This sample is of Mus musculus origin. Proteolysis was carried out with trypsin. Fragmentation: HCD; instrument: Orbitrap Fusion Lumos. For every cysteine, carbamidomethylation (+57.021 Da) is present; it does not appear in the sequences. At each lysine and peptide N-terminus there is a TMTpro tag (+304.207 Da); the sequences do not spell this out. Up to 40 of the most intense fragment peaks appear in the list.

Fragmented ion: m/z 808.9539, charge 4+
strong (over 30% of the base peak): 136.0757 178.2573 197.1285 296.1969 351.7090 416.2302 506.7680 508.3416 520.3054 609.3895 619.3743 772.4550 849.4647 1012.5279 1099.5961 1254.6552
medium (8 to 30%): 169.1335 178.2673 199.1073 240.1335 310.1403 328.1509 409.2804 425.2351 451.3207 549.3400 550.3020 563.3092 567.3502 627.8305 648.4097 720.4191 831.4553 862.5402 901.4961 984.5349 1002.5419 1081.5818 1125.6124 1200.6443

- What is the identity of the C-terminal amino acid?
  Lysine, symbol K.

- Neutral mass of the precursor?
  By the relation M = (m/z − 1.00728) × 4, M is 3231.786 Da.

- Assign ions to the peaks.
    136.0757 Imm-Y
  169.1335 PV-CO internal
  197.1285 PV internal
  199.1073 TP internal
  296.1969 y3-H2O++
  310.1403 PTE-H2O internal
  328.1509 PTE internal
  409.2804 PVVL internal
  451.3207 y1
  508.3416 y2
  520.3054 b2
  550.3020 y7++
  567.3502 PVVLGT internal
  609.3895 y3
  619.3743 b3
  720.4191 b4
  772.4550 y4
  831.4553 b5-H2O
  849.4647 b5
  901.4961 y5
  984.5349 y6-H2O
  1002.5419 y6
  1012.5279 b6
  1081.5818 y7-H2O
  1099.5961 y7
  1125.6124 b7
  1200.6443 y8
  1254.6552 b8

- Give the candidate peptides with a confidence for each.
  1) SQVTEYLEPVVLGTVITPTEYTGK (prob. 99%)

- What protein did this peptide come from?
  Translation factor Guf1, mitochondrial (Guf1, Q8C3X4), residues 446 to 469.

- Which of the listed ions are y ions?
  y1, y2, y3, y4, y5, y6, y7 and y8.

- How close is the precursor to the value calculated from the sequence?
  From the calculated m/z, 808.9517, an error of +2.8 ppm follows.

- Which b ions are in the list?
  b2, b3, b4, b5, b6, b7 and b8.